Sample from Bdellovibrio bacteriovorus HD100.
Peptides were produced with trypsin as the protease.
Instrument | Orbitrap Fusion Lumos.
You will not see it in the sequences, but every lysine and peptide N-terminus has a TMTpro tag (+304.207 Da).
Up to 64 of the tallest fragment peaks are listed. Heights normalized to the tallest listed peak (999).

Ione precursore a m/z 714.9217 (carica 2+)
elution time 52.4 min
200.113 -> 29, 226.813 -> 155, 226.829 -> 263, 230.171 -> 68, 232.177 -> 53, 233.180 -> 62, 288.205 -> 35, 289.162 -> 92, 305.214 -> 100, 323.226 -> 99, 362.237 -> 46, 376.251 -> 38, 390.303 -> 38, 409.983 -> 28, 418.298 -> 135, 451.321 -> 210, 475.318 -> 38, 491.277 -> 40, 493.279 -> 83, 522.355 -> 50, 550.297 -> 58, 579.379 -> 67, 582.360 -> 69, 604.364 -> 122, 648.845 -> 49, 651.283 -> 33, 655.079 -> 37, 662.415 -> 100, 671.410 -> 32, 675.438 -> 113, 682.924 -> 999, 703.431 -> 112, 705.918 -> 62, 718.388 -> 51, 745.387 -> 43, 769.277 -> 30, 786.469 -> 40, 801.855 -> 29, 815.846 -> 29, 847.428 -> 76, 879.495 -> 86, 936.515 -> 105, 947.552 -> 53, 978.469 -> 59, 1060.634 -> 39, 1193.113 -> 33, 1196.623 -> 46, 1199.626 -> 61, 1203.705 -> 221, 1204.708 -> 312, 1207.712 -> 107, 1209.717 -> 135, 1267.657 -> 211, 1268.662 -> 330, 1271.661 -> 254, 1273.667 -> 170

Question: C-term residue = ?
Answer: Lysine, i.e. K.

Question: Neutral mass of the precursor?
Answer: The value is 1427.829 Da, the product of (m/z − 1.00728) and 2.

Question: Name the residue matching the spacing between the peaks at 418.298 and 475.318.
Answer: The interval measures 57.020 and matches glycine (G), residue mass 57.021.

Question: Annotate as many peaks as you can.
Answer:
* 305.214 = tag ion
* 390.303 = a1
* 418.298 = b1
* 451.321 = y1
* 475.318 = b2
* 522.355 = y2
* 579.379 = y3
* 604.364 = b3
* 662.415 = y4-CH4SO
* 675.438 = a4
* 682.924 = precursor-CH4SO++
* 703.431 = b4
* 705.918 = precursor-H2O++
* 786.469 = b5-CH4SO
* 936.515 = y6-H2O
* 947.552 = y7-CH4SO

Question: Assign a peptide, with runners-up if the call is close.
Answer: LGEVM[Oxidation]GAK - 0.99
Probably mixed in: GMGPAEMK [z=2] - b2 493.279, b3 550.297, y2 582.360, b5 718.388, b6 847.428, y5 879.495, b7 978.469